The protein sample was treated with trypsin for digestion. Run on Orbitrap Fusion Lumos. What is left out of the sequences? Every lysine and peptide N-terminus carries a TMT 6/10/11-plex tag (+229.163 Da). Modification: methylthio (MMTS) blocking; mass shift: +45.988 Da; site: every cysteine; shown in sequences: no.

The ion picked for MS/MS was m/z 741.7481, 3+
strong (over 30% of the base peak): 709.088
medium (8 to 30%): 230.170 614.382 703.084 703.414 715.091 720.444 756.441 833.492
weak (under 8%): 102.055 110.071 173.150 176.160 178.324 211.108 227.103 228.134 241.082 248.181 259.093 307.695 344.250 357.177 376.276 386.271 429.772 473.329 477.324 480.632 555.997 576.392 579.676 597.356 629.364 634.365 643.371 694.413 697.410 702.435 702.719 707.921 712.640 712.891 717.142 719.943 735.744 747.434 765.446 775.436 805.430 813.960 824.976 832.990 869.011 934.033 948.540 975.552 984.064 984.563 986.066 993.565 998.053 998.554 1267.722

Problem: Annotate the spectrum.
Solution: 376.276 y1 | 477.324 y2 | 576.392 y3 | 805.430 y12++ | 386.271 b1 | 614.382 b3 | 307.695 b3++ | 1267.722 b9 | 634.365 b9++ | 702.435 y5-H3PO4 | 429.772 y6-H3PO4++ | 707.921 y11-H3PO4++ | 756.441 y12-H3PO4++ | 813.960 y13-H3PO4++ | 597.356 b3-NH3 | 694.413 b4-NH3 | 703.414 b10-H2O++ | 775.436 b12-H3PO4++ | 824.976 b13-H3PO4++ | 709.088 prec-H3PO4+++ | 735.744 prec-H2O+++ | 228.134 IN internal | 230.170 cleaved tag

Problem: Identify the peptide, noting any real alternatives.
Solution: RLDPINLTDRGS[Phospho]VTK (very strong)

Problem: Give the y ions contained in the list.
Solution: y1, y2, y3 and y12.

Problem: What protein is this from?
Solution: RNA 3'-terminal phosphate cyclase (RtcA, Q9D7H3), residues 177 to 191.

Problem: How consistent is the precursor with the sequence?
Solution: The calculated m/z is 741.7469, so the error is +1.6 ppm.

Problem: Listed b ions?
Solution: b1, b3 and b9.